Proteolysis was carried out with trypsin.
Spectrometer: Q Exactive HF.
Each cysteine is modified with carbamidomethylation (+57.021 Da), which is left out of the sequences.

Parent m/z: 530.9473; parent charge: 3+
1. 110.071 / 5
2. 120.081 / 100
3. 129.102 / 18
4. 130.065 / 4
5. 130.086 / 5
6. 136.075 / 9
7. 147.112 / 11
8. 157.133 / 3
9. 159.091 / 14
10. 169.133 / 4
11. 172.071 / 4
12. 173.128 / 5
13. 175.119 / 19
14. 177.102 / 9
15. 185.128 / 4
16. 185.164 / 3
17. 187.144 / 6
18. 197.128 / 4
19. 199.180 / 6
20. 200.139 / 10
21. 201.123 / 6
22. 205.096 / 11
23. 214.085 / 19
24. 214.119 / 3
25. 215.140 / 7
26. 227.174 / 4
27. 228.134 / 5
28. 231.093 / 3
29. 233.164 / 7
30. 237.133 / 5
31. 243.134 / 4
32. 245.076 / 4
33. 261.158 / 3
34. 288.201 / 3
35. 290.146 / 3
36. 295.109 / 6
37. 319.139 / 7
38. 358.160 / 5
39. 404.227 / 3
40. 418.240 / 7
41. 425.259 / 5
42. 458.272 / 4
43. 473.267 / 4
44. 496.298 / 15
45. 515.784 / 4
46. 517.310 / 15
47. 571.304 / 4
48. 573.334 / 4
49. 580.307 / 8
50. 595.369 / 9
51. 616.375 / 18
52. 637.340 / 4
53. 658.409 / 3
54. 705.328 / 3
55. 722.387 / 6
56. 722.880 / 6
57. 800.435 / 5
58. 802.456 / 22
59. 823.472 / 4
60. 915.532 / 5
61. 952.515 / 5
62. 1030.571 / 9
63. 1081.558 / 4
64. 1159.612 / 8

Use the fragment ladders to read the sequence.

The precursor, m/z 530.9473 with charge state 3+, has neutral mass 1589.820 Da.

Reading the y ions from the C-terminus, with water plus a proton (19.018) as the start:
y1 175.119: +156.101 = R
y2 290.146: +115.027 = D
y3 418.240: +128.094 = K
y4 517.310: +99.070 = V
y5 616.375: +99.065 = V
y6 802.456: +186.081 = W
y7 915.532: +113.076 = L/I
y8 1030.571: +115.039 = D
y9 1159.612: +129.041 = E
Remainder from the last y ion to MH+: 431.22 = a gap that this step does not resolve

b series, N-terminal residue first, counted from a proton (1.007):
b2 205.096: +204.089 = a gap that fits F + G (order open)
b3 319.139: +114.043 = N

The complement of y 1159.612 lies 113.08 from b 319.139: L/I

What the steps support is (204.089 Da)NLEDLWVVKDR; they leave the rest open. Mass does not tell L from I, so L stands for either.

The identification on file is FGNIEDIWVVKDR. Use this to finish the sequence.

FG accounts for the 204.089 gap (calc. 204.090).
Total: 1589.820 Da calculated, 1589.820 Da from the precursor.

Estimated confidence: high, 99%
Matched peaks:
mz,ion
175.119,y1
290.146,y2
418.240,y3
517.310,y4
616.375,y5
802.456,y6
915.532,y7
458.272,y7^2+
1030.571,y8
515.784,y8^2+
1159.612,y9
580.307,y9^2+
722.387,y12^2+
205.096,b2
319.139,b3
571.304,y9-18^2+
177.102,a2
172.071,internal GN
200.139,internal NI-28
215.140,internal IE-28
228.134,internal NI
243.134,internal IE
245.076,internal ED
358.160,internal IED
120.081,imm. F
159.091,imm. W
Probably co-isolated: FM(ox)LTEEDLVAHLR/3 at m/z 530.60, with y2 288.201, b2 295.109, y3 425.259, y4 496.298, y5 595.369, y7 823.472, y8 952.515, y9 1081.558